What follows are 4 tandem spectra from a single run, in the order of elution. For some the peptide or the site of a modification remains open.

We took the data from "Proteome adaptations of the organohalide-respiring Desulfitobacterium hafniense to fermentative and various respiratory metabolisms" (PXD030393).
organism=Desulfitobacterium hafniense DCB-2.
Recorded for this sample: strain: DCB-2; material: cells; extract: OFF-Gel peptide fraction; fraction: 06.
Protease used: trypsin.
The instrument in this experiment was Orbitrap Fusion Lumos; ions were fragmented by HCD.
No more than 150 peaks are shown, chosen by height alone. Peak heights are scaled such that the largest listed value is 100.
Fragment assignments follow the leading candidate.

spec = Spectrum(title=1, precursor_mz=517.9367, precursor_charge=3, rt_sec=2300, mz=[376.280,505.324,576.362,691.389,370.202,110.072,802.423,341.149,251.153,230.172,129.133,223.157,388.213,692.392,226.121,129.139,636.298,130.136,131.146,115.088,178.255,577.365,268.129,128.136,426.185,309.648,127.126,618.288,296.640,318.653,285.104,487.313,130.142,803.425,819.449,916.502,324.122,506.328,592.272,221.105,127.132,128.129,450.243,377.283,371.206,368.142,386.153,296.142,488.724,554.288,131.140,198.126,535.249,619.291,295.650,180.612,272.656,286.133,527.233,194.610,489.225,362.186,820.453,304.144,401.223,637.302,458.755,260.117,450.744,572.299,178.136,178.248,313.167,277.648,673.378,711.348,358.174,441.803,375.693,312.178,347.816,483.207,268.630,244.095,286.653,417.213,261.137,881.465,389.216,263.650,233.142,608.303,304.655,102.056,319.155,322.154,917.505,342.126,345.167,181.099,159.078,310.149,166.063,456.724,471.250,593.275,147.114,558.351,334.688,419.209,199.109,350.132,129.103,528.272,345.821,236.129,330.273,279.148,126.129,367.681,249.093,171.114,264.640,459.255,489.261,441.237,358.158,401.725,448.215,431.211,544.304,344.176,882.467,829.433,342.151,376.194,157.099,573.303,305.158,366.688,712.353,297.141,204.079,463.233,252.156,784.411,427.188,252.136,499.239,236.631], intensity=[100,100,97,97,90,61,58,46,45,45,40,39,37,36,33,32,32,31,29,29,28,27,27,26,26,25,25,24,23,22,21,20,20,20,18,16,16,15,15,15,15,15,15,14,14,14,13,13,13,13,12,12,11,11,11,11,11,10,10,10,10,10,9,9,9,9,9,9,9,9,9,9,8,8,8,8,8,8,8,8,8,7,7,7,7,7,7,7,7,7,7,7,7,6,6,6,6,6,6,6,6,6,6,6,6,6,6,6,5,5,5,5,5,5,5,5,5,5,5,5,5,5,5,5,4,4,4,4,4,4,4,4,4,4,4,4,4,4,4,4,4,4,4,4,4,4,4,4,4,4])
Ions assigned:
* 376.280 = y1+
* 505.324 = y2+
* 576.362 = y3+
* 691.389 = y4+
* 819.449 = y5+
* 916.502 = y6+
* 458.755 = y6++
* 251.153 = b2+
* 388.213 = b3+
* 194.610 = b3++
* 535.249 = b4+
* 268.129 = b4++
* 636.298 = b5+
* 318.653 = b5++
* 431.211 = b7++
* 488.724 = b8++
* 487.313 = y2-H2O+
* 558.351 = y3-H2O+
* 673.378 = y4-H2O+
* 802.423 = y5-NH3+
* 401.223 = y5-H2O++
* 450.243 = y6-NH3++
* 233.142 = b2-H2O+
* 370.202 = b3-H2O+
* 471.250 = b4-CH4SO+
* 572.299 = b5-CH4SO+
* 618.288 = b5-H2O+
* 309.648 = b5-H2O++
* 358.174 = b6-H2O++
* 223.157 = a2+
* 608.303 = a5+
* 171.114 = internal TP-CO
* 181.099 = internal TP-H2O
* 198.126 = internal PQ-CO
* 199.109 = internal TP
* 226.121 = internal PQ
* 244.095 = internal QD
* 249.093 = internal M(+15.99)T
* 285.104 = internal HM(+15.99)
* 341.149 = internal PQD
* 368.142 = internal HM(+15.99)T-H2O
* 386.153 = internal HM(+15.99)T
* 483.207 = internal HM(+15.99)TP
* 499.239 = internal IHM(+15.99)T
* 102.056 = immonium E
* 110.072 = immonium H
* 230.172 = tag ion
* 126.129 = reporter ion
* 127.126 = reporter ion
* 127.132 = reporter ion
* 128.129 = reporter ion
* 128.136 = reporter ion
* 129.133 = reporter ion
* 129.139 = reporter ion
* 130.136 = reporter ion
* 130.142 = reporter ion
* 131.140 = reporter ion
* 131.146 = reporter ion
* 252.156 = b2+ 13C
* 268.630 = b4++ 13C
* 310.149 = b5-H2O++ 13C
* 319.155 = b5++ 13C
* 342.151 = internal PQD 13C
* 371.206 = b3-H2O+ 13C
* 377.283 = y1+ 13C
* 389.216 = b3+ 13C
* 401.725 = y5-H2O++ 13C
* 450.744 = y6-NH3++ 13C
* 459.255 = y6++ 13C
* 489.225 = b8++ 13C
* 506.328 = y2+ 13C
* 573.303 = b5-CH4SO+ 13C
* 577.365 = y3+ 13C
* 619.291 = b5-H2O+ 13C
* 637.302 = b5+ 13C
* 692.392 = y4+ 13C
* 803.425 = y5-NH3+ 13C
* 820.453 = y5+ 13C
* 917.505 = y6+ 13C
Peptide matches:
* HIHM(+15.99)TPQDAEK(+229.16) (0.99)
Matched intensity: 76%
Observed mass: 1550.788 Da

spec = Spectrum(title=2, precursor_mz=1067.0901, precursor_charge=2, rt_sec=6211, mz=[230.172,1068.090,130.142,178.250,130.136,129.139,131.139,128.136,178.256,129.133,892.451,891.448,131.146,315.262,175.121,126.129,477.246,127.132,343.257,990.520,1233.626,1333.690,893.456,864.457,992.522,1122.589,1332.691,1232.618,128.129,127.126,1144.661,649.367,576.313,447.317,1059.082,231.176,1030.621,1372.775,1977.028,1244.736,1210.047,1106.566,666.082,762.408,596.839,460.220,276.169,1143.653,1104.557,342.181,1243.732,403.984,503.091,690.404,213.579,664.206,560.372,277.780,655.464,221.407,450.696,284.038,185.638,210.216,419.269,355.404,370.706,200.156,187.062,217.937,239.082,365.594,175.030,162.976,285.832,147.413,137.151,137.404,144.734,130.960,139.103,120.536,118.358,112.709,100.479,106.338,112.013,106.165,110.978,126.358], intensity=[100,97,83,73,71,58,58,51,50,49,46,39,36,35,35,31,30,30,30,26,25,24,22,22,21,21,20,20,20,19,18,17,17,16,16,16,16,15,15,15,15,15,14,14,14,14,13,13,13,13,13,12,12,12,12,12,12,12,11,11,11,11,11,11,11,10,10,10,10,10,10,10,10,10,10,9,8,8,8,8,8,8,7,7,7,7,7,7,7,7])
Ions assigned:
* 175.121 = y1+
* 276.169 = y2+
* 477.246 = y5+
* 576.313 = y6+
* 1143.653 = y11+
* 343.257 = b1+
* 762.408 = b4+
* 891.448 = b5+
* 990.520 = b6+
* 1104.557 = b7+
* 1232.618 = b8+
* 460.220 = y5-NH3+
* 315.262 = a1+
* 342.181 = internal VNQ
* 230.172 = tag ion
* 126.129 = reporter ion
* 127.126 = reporter ion
* 127.132 = reporter ion
* 128.129 = reporter ion
* 128.136 = reporter ion
* 129.133 = reporter ion
* 129.139 = reporter ion
* 130.136 = reporter ion
* 130.142 = reporter ion
* 131.139 = reporter ion
* 131.146 = reporter ion
* 231.176 = tag ion 13C
* 1144.661 = y11+ 13C
* 1233.626 = b8+ 13C
Peptide matches:
* (+229.16)-LSW(+31.99)NEVNQVILVGGSTR (0.85)
Matched intensity: 51%
Observed mass: 2132.166 Da

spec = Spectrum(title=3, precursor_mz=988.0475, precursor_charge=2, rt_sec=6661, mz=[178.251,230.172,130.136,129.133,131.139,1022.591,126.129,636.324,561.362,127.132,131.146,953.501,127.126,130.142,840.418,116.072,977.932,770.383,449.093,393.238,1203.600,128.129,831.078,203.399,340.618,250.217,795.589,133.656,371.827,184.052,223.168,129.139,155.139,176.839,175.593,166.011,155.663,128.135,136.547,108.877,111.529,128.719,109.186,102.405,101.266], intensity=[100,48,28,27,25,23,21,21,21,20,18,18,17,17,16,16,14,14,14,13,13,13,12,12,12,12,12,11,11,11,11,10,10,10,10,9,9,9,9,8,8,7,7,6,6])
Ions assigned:
* 561.362 = y3+
* 1022.591 = y7+
* 393.238 = b1+
* 636.324 = b3+
* 840.418 = b5+
* 953.501 = b6+
* 230.172 = tag ion
* 126.129 = reporter ion
* 127.126 = reporter ion
* 127.132 = reporter ion
* 128.129 = reporter ion
* 128.135 = reporter ion
* 129.133 = reporter ion
* 129.139 = reporter ion
* 130.136 = reporter ion
* 130.142 = reporter ion
* 131.139 = reporter ion
* 131.146 = reporter ion
Peptide matches:
* (+229.16)-YQN(+0.98)GFINSIFGQK(+229.16) (0.65)
* (+229.16)-YQ(+0.98)NGFINSIFGQK(+229.16) (0.10)
These differ only in where the modification sits.
Observed mass: 1974.080 Da

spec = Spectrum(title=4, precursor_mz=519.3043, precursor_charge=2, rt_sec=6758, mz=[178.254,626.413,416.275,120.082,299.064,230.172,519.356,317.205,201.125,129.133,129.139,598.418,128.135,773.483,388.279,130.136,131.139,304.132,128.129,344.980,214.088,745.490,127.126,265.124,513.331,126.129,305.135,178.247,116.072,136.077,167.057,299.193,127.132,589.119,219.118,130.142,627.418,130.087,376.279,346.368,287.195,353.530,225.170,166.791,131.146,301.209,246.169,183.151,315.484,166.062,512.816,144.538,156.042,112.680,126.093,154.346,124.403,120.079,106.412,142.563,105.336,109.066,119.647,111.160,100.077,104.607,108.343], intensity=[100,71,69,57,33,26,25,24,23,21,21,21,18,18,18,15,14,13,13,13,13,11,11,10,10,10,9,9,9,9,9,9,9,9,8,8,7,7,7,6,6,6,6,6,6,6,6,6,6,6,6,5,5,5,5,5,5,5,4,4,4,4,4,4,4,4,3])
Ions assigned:
* 265.124 = y2+
* 317.205 = b1+
* 416.275 = b2+
* 513.331 = b3+
* 626.413 = b4+
* 773.483 = b5+
* 100.077 = y1-H2O+
* 201.125 = y2-CH4SO+
* 388.279 = a2+
* 598.418 = a4+
* 745.490 = a5+
* 120.082 = immonium F
* 230.172 = tag ion
* 126.129 = reporter ion
* 127.126 = reporter ion
* 127.132 = reporter ion
* 128.129 = reporter ion
* 128.135 = reporter ion
* 129.133 = reporter ion
* 129.139 = reporter ion
* 130.136 = reporter ion
* 130.142 = reporter ion
* 131.139 = reporter ion
* 131.146 = reporter ion
* 627.418 = b4+ 13C
Peptide matches:
* (+229.16)-SVPLFM(+15.99)V (0.98)
Matched intensity: 55%
Observed mass: 1036.594 Da
Termini: one end was not made by the enzyme